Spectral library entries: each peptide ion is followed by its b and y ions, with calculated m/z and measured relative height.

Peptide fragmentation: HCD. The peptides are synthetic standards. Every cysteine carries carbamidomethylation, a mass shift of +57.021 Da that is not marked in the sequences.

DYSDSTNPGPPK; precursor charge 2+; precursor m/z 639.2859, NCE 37
147.113;5 <y1>
244.166;22 <y2>
279.098;24 <b2>
341.218;89 <y3>
366.130;5 <b3>
398.240;17 <y4>
481.157;2 <b4>
495.293;100 <y5>
568.189;1 <b5>
609.336;9 <y6>
710.383;8 <y7>
797.415;17 <y8>
912.442;12 <y9>
999.474;26 <y10>

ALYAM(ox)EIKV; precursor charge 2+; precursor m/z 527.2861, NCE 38
118.086;17 <y1>
185.128;60 <b2>
246.181;100 <y2>
348.192;15 <b3>
359.265;32 <y3>
435.225;2 <y7²⁺>
488.308;13 <y4>
566.264;2 <b5>
635.343;30 <y5>
695.307;3 <b6>
706.380;62 <y6>
869.444;38 <y7>

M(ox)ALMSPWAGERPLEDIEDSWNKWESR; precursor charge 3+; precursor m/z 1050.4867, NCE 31
175.119;7 <y1>
219.080;65 <b2>
262.151;17 <y2>
332.164;92 <b3>
391.194;4 <y3>
463.204;7 <b4>
546.765;8 <y8²⁺>
550.236;8 <b5>
577.273;9 <y4>
604.278;3 <y9²⁺>
668.799;3 <y10²⁺>
705.368;5 <y5>
725.341;7 <y11²⁺>
782.855;4 <y12²⁺>
819.411;9 <y6>
952.445;3 <y15²⁺>
1005.490;7 <y7>
1029.469;17 <b18²⁺>
1030.495;9 <y16²⁺>
1092.522;23 <y8>
1095.016;4 <y17²⁺>
1123.527;14 <y18²⁺>
1159.046;12 <y19²⁺>
1207.549;7 <y9>
1252.085;8 <y20²⁺>
1300.612;100 <y21²⁺>
1336.592;11 <y10>
1344.128;70 <y22²⁺>
1409.648;53 <y23²⁺>
1449.676;11 <y11>
1466.190;18 <y24²⁺>
1501.709;6 <y25²⁺>

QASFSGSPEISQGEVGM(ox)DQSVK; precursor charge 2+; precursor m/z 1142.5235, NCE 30
147.113;14 <y1>
200.103;32 <b2>
246.181;8 <y2>
287.135;24 <b3>
333.213;19 <y3>
434.203;7 <b4>
461.272;29 <y4>
521.235;10 <b5>
576.299;17 <y5>
578.257;8 <b6>
665.289;24 <b7>
723.334;10 <y6>
762.342;6 <b8>
780.356;75 <y7>
810.383;38 <y15²⁺>
853.899;6 <y16²⁺>
879.424;39 <y8>
891.384;12 <b9>
999.460;4 <y19²⁺>
1004.468;10 <b10>
1008.467;11 <y9>
1042.976;5 <y20²⁺>
1065.488;67 <y10>
1193.547;22 <y11>
1280.579;100 <y12>
1393.663;28 <y13>
1504.691;4 <b15>
1522.705;5 <y14>
1619.758;99 <y15>
1706.790;9 <y16>
1763.812;14 <y17>
1850.844;10 <y18>

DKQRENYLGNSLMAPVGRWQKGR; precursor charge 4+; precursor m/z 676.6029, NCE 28
175.119;11 <y1>
244.129;5 <b2>
312.151;3 <b7³⁺>
386.191;4 <b6²⁺>
467.723;12 <b7²⁺>
524.265;16 <b8²⁺>
542.312;24 <y9²⁺>
552.775;5 <b9²⁺>
577.831;30 <y10²⁺>
609.797;9 <b10²⁺>
643.351;76 <y11²⁺>
653.313;16 <b11²⁺>
657.331;6 <b5>
677.346;100 <b18³⁺>
699.893;28 <y12²⁺>
709.855;7 <b12²⁺>
743.409;29 <y13²⁺>
775.375;5 <b13²⁺>
800.430;19 <y14²⁺>
820.761;12 <y21³⁺>
828.941;74 <y15²⁺>
859.420;21 <b15²⁺>
885.483;12 <y16²⁺>
934.438;4 <b7>

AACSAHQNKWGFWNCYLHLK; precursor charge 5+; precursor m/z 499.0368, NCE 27
143.081;89 <b2>
147.113;33 <y1>
199.132;8 <y3²⁺>
255.674;7 <y4²⁺>
260.197;45 <y2>
337.205;13 <y5²⁺>
397.256;67 <y3>
417.221;37 <y6²⁺>
453.540;9 <b12³⁺>
474.242;21 <y7²⁺>
510.340;100 <y4>
553.581;13 <b14³⁺>
567.282;19 <y8²⁺>
589.293;18 <y13³⁺>
669.327;30 <y10²⁺>
673.403;72 <y5>
677.665;22 <y15³⁺>
679.807;17 <b12²⁺>
701.344;23 <y16³⁺>
730.355;61 <y17³⁺>
762.366;26 <y11²⁺>
783.698;32 <y18³⁺>
829.868;12 <b14²⁺>
833.434;72 <y6>
883.435;9 <y13²⁺>
947.464;47 <y14²⁺>
947.477;47 <y7>
1133.556;12 <y8>

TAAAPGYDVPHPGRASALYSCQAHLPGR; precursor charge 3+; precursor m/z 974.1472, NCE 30
173.092;53 <b2>
175.119;12 <y1>
244.129;100 <b3>
315.166;16 <b4>
329.193;28 <y3>
442.277;8 <y4>
579.336;6 <y5>
589.285;9 <b12²⁺>
920.965;23 <y17²⁺>
938.463;5 <y8>
948.474;6 <b19²⁺>
1025.495;7 <y9>
1038.021;54 <y19²⁺>
1087.555;32 <y20²⁺>
1145.069;7 <y21²⁺>
1226.601;6 <y22²⁺>
1255.111;7 <y23²⁺>
1296.624;5 <b25²⁺>
1303.638;51 <y24²⁺>
1374.675;6 <y26²⁺>

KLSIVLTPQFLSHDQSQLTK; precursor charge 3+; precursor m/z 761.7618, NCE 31
147.113;21 <y1>
242.186;26 <b2>
248.160;33 <y2>
329.218;9 <b3>
361.245;14 <y3>
442.302;13 <b4>
478.743;13 <y8²⁺>
489.303;4 <y4>
490.811;3 <b9²⁺>
522.259;13 <y9²⁺>
541.371;10 <b5>
564.345;3 <b10²⁺>
576.335;7 <y5>
578.801;7 <y10²⁺>
652.336;8 <y11²⁺>
654.455;13 <b6>
704.394;11 <y6>
716.365;6 <y12²⁺>
755.503;26 <b7>
764.891;100 <y13²⁺>
790.446;4 <b14²⁺>
815.415;38 <y14²⁺>
819.421;18 <y7>
854.475;3 <b15²⁺>
871.957;26 <y15²⁺>
921.491;27 <y16²⁺>
956.480;21 <y8>
962.020;4 <b17²⁺>
978.033;9 <y17²⁺>
980.614;13 <b9>
1021.549;30 <y18²⁺>
1043.512;36 <y9>
1078.092;10 <y19²⁺>
1127.682;7 <b10>
1156.596;17 <y10>
1303.664;11 <y11>
1431.723;3 <y12>
1528.775;37 <y13>
1629.823;5 <y14>

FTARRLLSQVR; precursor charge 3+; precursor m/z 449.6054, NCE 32
175.119;100 <y1>
245.143;1 <y4²⁺>
249.123;10 <b2>
274.187;8 <y2>
301.685;1 <y5²⁺>
316.685;23 <b5²⁺>
358.227;32 <y6²⁺>
373.227;3 <b6²⁺>
402.246;12 <y3>
429.769;3 <b7²⁺>
436.277;12 <y7²⁺>
473.285;13 <b8²⁺>
489.278;60 <y4>
537.314;63 <b9²⁺>
549.846;5 <y9²⁺>
586.849;22 <b10²⁺>
600.370;16 <y10²⁺>
602.362;22 <y5>
715.446;21 <y6>

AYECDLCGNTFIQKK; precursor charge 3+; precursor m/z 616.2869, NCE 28
147.113;9 <y1>
235.108;33 <b2>
275.208;6 <y2>
332.213;1 <y5²⁺>
364.150;5 <b3>
382.737;1 <y6²⁺>
403.266;8 <y3>
439.758;1 <y7²⁺>
468.269;6 <y8²⁺>
516.350;7 <y4>
524.181;1 <b4>
548.284;15 <y9²⁺>
604.826;15 <y10²⁺>
639.208;2 <b5>
662.340;21 <y11²⁺>
663.419;5 <y5>
742.355;60 <y12²⁺>
752.292;1 <b6>
764.466;5 <y6>
806.877;100 <y13²⁺>
878.509;2 <y7>
888.408;11 <y14²⁺>
935.531;12 <y8>
1095.562;11 <y9>
1208.646;3 <y10>
1323.673;2 <y11>

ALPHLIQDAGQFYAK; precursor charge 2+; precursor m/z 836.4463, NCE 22
147.113;1 <y1>
185.128;1 <b2>
218.150;3 <y2>
282.181;1 <b3>
381.213;3 <y3>
419.240;5 <b4>
528.282;2 <y4>
532.324;9 <b5>
572.809;1 <b11²⁺>
645.408;7 <b6>
656.340;1 <y5>
695.859;1 <y12²⁺>
713.362;3 <y6>
727.875;1 <b13²⁺>
744.386;100 <y13²⁺>
763.394;2 <b14²⁺>
773.467;3 <b7>
784.399;5 <y7>
800.928;1 <y14²⁺>
888.494;4 <b8>
899.426;3 <y8>
959.531;2 <b9>
1016.552;1 <b10>
1027.484;6 <y9>
1140.568;9 <y10>
1144.611;2 <b11>
1253.652;5 <y11>
1291.679;1 <b12>
1390.711;1 <y12>
1454.743;1 <b13>
1487.764;1 <y13>
1525.780;1 <b14>

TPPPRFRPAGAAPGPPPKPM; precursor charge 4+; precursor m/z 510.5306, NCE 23
199.108;1 <b2>
247.111;5 <y2>
285.159;2 <y5²⁺>
333.686;20 <y6²⁺>
407.228;1 <b12³⁺>
410.723;6 <y8²⁺>
446.241;1 <y9²⁺>
458.586;3 <b14³⁺>
472.259;6 <y4>
490.937;1 <b15³⁺>
510.271;14 <y11²⁺>
569.312;34 <y5>
574.820;1 <b11²⁺>
610.338;29 <b12²⁺>
614.338;5 <y18³⁺>
646.689;1 <y19³⁺>
666.364;5 <y6>
687.375;100 <b14²⁺>
723.386;4 <y7>
735.902;2 <b15²⁺>
820.439;1 <y8>